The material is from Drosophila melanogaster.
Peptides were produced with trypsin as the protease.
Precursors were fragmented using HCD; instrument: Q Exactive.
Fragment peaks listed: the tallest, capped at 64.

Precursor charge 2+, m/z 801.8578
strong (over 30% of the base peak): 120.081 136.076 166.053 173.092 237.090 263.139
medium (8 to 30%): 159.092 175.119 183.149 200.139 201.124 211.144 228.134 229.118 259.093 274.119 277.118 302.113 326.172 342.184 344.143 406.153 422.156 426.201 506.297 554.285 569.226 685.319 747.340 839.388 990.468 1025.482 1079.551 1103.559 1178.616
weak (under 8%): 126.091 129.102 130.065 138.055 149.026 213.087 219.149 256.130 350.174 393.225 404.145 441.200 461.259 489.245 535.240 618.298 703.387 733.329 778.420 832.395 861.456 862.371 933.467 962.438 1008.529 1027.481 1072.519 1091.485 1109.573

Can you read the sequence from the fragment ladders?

The precursor ion at m/z 801.8578 carries charge 2+, so its neutral mass is 1601.701 Da.

Reading from the C-terminal end, the y series starts at water plus a proton (19.018):
y1 166.053: +147.035 = M(+15.99)
y2 237.090: +71.037 = A
y3 350.174: +113.084 = L/I
Subtract the last y ion from the whole peptide (MH+): 1252.53 = a gap that this step does not resolve

The b series goes from the N-terminus, and its starting value is a proton (1.007):
b2 229.118: +228.111 = a gap that may be D + L/I, or E + V, or M + P (this step gives no order)
b3 344.143: +115.025 = D
b4 441.200: +97.057 = P
b5 554.285: +113.085 = L/I
b6 685.319: +131.034 = M
b7 832.395: +147.076 = F

b 832.395 plus y 350.174 differs from the neutral mass plus two protons by 421.15 = a gap that this step does not resolve

These steps get as far as <gap 228.111>DPLMF<gap 421.15>LAM(+15.99), leaving the gaps open. Each L may be isoleucine.

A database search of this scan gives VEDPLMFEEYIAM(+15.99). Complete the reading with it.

228.111 = VE (calculated 228.111)
421.15 = EEY (calculated 421.149)
The whole peptide comes to 1601.699 Da, against 1601.701 measured.

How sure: firm
Ion assignments: 166.053 (y1); 237.090 (y2); 350.174 (y3); 229.118 (b2); 344.143 (b3); 441.200 (b4); 554.285 (b5); 685.319 (b6); 832.395 (b7); 173.092 (y2-CH4SO); 201.124 (a2); 326.172 (internal DPL); 342.184 (internal PLM); 404.145 (internal EEY-H2O); 422.156 (internal EEY); 535.240 (internal EEYI); 569.226 (internal FEEY); 618.298 (internal PLMFE); 747.340 (internal PLMFEE); 120.081 (Imm-F); 136.076 (Imm-Y)